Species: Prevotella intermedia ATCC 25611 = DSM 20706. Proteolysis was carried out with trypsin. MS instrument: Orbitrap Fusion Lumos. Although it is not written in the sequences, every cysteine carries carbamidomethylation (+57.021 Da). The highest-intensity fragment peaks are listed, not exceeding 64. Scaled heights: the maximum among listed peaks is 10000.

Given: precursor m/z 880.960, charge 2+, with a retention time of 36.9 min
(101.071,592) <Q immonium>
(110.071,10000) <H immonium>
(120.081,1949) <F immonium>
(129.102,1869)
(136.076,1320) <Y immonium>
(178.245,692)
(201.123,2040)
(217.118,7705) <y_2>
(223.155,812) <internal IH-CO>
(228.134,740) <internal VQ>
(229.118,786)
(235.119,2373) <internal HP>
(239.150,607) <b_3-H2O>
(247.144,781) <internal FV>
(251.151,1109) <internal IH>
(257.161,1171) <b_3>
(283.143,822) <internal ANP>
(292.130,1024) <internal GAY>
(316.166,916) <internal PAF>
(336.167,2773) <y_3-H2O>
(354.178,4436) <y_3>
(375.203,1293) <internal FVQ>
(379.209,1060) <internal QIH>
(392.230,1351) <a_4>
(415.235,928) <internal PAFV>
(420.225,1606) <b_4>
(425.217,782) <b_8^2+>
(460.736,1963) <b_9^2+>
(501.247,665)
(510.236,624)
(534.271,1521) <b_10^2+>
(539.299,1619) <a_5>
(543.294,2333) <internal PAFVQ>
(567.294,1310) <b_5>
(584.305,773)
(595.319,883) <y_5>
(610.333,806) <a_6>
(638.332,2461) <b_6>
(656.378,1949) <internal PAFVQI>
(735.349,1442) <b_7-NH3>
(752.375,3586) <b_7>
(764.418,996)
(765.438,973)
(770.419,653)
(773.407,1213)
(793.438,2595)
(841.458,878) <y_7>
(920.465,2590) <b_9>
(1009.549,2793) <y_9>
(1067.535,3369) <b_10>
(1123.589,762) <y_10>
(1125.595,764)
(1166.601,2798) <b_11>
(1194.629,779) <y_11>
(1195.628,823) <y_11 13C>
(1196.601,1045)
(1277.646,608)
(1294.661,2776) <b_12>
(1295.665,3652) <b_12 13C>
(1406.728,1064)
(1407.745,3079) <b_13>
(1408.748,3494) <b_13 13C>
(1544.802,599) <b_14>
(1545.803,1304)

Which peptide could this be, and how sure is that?
KGAYFANPAFVQIHPT 99%

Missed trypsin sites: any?
The number of missed sites is 1: after K1.

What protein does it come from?
succinate dehydrogenase (sdhA, A0A0S3UKA6), residues 255 to 270.